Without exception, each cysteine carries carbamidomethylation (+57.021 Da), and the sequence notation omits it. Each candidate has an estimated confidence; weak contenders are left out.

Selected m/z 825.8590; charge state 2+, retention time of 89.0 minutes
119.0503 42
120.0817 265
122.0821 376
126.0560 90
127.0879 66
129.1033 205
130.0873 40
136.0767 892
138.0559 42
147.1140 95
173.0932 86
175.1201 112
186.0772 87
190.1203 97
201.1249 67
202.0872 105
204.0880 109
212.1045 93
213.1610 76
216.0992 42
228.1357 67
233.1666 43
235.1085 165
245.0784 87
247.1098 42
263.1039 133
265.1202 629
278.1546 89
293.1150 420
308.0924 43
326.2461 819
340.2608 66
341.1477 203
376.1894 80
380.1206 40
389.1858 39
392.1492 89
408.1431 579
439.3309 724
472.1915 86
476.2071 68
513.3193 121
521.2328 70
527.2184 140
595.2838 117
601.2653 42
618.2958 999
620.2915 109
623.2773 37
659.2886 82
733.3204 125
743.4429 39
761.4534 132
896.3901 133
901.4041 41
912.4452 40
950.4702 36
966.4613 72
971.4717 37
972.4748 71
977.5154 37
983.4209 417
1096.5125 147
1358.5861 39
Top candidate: YEDFLSYDPNEMK
Reliability: 99%
Close rivals: none found
Modifications: none
Elemental formula: C74H103N15O26S
Cleavages seen: 9 of 12
Neutral mass: 1649.703 Da
Order taken from the database: Y1-E2, P9-E11
Peaks accounted for:
ion	m/z
imm(F)	120.0817
y1-H2O+	129.1033
y1-NH3+	130.0873
imm(Y)	136.0767
y1+	147.1140
int LS	201.1249
int PN	212.1045
int DF-CO	235.1085
int ED	245.0784
int DF	263.1039
a2+	265.1202
y2+	278.1546
b2+	293.1150
int PNE	341.1477
int DFL	376.1894
y3-H2O+	389.1858
int EDF	392.1492
b3+	408.1431
int PNEM	472.1915
y5-NH3+	601.2653
y5+	618.2958
y6+	733.3204
y7+	896.3901
y8+	983.4209
y9+	1096.5125
y11+	1358.5861

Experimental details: The study covers Ixodes scapularis and Oryctolagus cuniculus. Experimental condition: extract: urea protein extract, trypsin digest. Peptides were produced with trypsin as the protease. Measured on Q Exactive HF.